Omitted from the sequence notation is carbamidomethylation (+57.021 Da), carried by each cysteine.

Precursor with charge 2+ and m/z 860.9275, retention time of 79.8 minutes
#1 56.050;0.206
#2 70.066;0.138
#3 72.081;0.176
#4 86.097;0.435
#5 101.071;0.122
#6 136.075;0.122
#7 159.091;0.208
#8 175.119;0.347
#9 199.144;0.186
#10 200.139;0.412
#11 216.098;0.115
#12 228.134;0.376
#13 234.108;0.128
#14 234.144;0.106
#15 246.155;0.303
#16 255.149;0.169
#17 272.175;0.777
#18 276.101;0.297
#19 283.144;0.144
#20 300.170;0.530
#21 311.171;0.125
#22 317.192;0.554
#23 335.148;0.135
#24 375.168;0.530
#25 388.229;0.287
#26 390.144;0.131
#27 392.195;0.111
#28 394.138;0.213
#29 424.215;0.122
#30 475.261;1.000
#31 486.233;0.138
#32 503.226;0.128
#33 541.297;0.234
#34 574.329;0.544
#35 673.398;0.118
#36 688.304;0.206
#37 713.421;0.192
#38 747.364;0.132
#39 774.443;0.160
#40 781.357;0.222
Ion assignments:
* 175.119 = y1
* 246.155 = y2
* 317.192 = y3
* 388.229 = y4
* 475.261 = y5
* 574.329 = y6
* 673.398 = y7
* 774.443 = y8
* 747.364 = y14++
* 228.134 = b2
* 375.168 = b3
* 503.226 = b4
* 688.304 = b6
* 311.171 = b3-CH4SO
* 200.139 = a2
* 199.144 = internal VV
* 276.101 = internal M(+15.99)Q
* 390.144 = internal M(+15.99)QN
* 72.081 = imm. V
* 86.097 = imm. L/I
* 101.071 = imm. Q
Best candidate: NIM(+15.99)QNAMQTVVSAAAR
Reliability: 0.99
Other candidates: n/a
Monoisotopic mass: 1719.8396 Da
Error: +0.5 ppm
Share of listed intensity explained: 62%
Backbone bonds with an ion: 12 of 15
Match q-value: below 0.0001
Protein match: Succinate dehydrogenase [ubiquinone] flavoprotein subunit, mitochondrial (CNAG_04189, J9VU59)
Location: 559-574
Neutral mass: 1719.840 Da

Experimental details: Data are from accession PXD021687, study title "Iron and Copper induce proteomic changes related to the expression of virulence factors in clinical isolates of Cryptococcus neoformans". Taxon: Cryptococcus neoformans VNI. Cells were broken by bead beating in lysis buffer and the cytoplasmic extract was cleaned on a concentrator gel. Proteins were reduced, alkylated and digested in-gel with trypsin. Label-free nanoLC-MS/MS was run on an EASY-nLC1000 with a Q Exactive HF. Experimental condition: strain: clinical isolate 2807 (VNI); material: cytoplasmic protein extract of yeast cells; medium: minimal medium. The digest was prepared with trypsin. Source instrument: Q Exactive HF.